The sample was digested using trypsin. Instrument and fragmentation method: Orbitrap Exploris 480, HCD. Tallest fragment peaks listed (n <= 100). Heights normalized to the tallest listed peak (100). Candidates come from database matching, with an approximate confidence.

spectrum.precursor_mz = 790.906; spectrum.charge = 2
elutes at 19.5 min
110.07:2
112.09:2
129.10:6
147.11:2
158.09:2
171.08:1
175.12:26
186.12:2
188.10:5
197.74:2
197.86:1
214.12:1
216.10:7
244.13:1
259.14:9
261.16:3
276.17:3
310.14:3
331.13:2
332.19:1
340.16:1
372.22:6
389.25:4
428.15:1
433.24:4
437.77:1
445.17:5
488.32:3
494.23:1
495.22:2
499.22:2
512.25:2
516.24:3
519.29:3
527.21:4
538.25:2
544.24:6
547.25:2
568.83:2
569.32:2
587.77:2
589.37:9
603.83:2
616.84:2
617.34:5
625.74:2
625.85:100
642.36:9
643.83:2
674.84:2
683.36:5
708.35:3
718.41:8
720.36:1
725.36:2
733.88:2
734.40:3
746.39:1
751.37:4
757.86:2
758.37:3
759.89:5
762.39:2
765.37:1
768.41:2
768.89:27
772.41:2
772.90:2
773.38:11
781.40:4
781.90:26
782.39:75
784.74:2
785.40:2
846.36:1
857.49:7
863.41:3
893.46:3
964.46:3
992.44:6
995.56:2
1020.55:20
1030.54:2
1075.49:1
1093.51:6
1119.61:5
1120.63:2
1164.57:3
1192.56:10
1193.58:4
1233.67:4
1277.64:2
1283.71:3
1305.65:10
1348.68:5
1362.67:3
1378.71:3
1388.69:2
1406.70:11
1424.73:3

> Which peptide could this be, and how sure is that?
#1 NTDNVYRETVLTR 0.99

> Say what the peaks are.
112.09: imm R-NH3
158.09: y1-NH3
175.12: y1
186.12: internal NV-CO
188.10: a2
214.12: internal NV
216.10: b2
259.14: y2-NH3
276.17: y2
331.13: b3
372.22: y3-NH3
389.25: y3
428.15: b4-NH3
437.77: y7++
445.17: b4
488.32: y4
516.24: a5
519.29: y8++
527.21: b5-NH3
538.25: b9-H2O++
544.24: b5
547.25: b9++
568.83: y9++
587.77: b10-H2O++
589.37: y5
616.84: y10-H2O++
617.34: y10-NH3++
625.85: y10++
674.84: y11-NH3++
683.36: y11++
718.41: y6
725.36: y12-NH3++
733.88: y12++
781.90: p-H2O++
782.39: p-NH3++
846.36: b7-NH3
857.49: y7-NH3
863.41: b7
992.44: b8
1020.55: y8-NH3
1075.49: b9-H2O
1093.51: b9
1119.61: y9-NH3
1164.57: a10
1192.56: b10
1233.67: y10-NH3
1305.65: b11
1348.68: y11-NH3
1378.71: a12
1388.69: b12-H2O
1406.70: b12

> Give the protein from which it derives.
Acetolactate synthase small subunit (Amuc_0809, B2UQA7), residues 79 to 91.